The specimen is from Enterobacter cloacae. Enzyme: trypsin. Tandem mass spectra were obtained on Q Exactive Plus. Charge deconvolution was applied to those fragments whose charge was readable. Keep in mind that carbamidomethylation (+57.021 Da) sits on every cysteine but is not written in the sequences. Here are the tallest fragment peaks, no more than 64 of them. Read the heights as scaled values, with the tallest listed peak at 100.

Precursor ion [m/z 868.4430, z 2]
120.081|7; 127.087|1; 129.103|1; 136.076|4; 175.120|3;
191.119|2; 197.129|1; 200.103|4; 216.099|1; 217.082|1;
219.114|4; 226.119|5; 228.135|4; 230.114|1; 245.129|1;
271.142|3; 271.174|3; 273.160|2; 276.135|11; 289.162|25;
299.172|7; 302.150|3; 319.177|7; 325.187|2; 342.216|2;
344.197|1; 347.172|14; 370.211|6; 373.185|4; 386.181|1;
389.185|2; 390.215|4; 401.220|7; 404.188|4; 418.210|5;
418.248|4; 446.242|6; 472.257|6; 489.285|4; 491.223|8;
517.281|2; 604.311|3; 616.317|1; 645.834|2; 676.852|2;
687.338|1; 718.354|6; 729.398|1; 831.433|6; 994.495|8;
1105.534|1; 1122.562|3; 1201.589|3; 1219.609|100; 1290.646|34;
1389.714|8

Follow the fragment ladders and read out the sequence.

The precursor at m/z 868.4430, charge 2+, has a neutral mass of 1734.871 Da.

Beginning at water plus a proton (19.018), read the y ions from the C-terminus:
y1 175.120: +156.102 = R
y(n) 289.162: +114.042 = possibly N, or G + G
y(n) 718.354: +429.192 = a gap (residues unknown)
y(n) 831.433: +113.079 = L/I
y(n) 994.495: +163.062 = Y
y(n) 1122.562: +128.067 = Q
y(n) 1219.609: +97.047 = P
y(n) 1290.646: +71.037 = A
y(n) 1389.714: +99.068 = V
MH+ exceeds the last y ion by 346.16, corresponding to a gap (residues unknown)

b ladder from the N-terminus, baseline proton = 1.007:
b2 219.114: +218.107 = a mass that would fit A + F
b3 276.135: +57.021 = G
b4 347.172: +71.037 = A
b5 446.242: +99.070 = V
b6 517.281: +71.039 = A

So far the sequence reads <gap 218.107>GAVAPQYL<gap 429.192><gap 114.042>R, with masses in place of the unread parts. L is written for L/I.

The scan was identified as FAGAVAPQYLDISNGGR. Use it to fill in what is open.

FA weighs 218.106, for the gap of 218.107.
DISN weighs 429.186, for the gap of 429.192.
GG weighs 114.043, for the gap of 114.042.
Its calculated mass is 1734.869 Da, and the precursor gives 1734.871.

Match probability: 99%
Assignments: [(1219.609, "y11"), (1290.646, "y12"), (289.162, "y3"), (347.172, "b4"), (276.135, "b3"), (1389.714, "y13"), (994.495, "y9"), (299.172, "internal AGAV"), (319.177, "a4"), (120.081, "imm(F)"), (831.433, "y8"), (446.242, "b5"), (718.354, "y7"), (226.119, "internal PQ"), (136.076, "imm(Y)"), (228.135, "internal GAV"), (219.114, "b2"), (489.285, "a6"), (418.248, "a5"), (200.103, "internal AGA"), (1201.589, "y11-H2O"), (175.120, "y1"), (1122.562, "y10"), (191.119, "a2"), (517.281, "b6"), (389.185, "internal PQY"), (386.181, "y4-NH3"), (1105.534, "y10-NH3")]